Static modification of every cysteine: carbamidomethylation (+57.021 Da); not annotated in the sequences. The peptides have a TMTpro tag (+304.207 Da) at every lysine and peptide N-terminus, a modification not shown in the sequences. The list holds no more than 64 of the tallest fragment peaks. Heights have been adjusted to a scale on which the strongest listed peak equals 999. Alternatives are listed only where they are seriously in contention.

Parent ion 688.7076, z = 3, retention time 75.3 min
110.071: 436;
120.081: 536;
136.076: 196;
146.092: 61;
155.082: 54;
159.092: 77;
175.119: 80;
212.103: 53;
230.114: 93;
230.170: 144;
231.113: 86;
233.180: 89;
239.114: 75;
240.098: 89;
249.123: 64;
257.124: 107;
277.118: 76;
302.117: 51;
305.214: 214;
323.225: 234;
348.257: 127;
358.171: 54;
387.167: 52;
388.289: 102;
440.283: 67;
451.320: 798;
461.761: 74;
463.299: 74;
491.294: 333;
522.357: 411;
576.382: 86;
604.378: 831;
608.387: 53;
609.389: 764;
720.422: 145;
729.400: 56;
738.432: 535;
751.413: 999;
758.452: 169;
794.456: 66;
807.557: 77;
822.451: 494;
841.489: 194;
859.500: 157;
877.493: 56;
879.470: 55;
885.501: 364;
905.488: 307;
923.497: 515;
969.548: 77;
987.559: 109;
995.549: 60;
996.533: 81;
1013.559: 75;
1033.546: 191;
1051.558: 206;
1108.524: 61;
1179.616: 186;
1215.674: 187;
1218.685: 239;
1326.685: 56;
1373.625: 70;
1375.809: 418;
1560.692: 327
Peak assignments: 120.08 = imm F, 159.09 = imm W, 212.10 = internal TQ-H2O, 230.11 = internal TQ, 249.12 = internal FE-CO, 257.12 = internal QQ, 277.12 = internal FE, 305.21 = cleaved tag, 358.17 = internal TQQ, 451.32 = y1, 463.30 = a1, 491.29 = b1, 522.36 = y2, 576.38 = a2, 604.38 = b2, 609.39 = y3, 720.42 = y4-H2O, 738.43 = y4, 751.41 = b3, 758.45 = b4-CH4SO, 794.46 = a4, 822.45 = b4, 859.50 = b5-CH4SO, 885.50 = y5, 905.49 = b5-H2O, 923.50 = b5, 987.56 = b6-CH4SO, 995.55 = y6-H2O, 996.53 = y6-NH3, 1013.56 = y6, 1033.55 = b6-H2O, 1051.56 = b6, 1179.62 = b7, 1326.69 = b8
Proposed peptide: WLM(ox)ATQQFESAK (high, 99%)
Mods: oxidation on M3 | Precursor error: +0.1 ppm | Residues whose order the peaks leave open: none

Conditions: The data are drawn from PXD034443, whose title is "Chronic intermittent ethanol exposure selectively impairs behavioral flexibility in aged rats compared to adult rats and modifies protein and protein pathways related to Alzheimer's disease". The sample was taken from Rattus norvegicus. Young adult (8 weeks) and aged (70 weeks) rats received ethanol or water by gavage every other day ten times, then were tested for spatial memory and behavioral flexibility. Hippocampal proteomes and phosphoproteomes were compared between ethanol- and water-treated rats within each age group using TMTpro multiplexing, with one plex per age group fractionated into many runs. Proteins were proteolysed with trypsin. Data acquired on Q Exactive HF.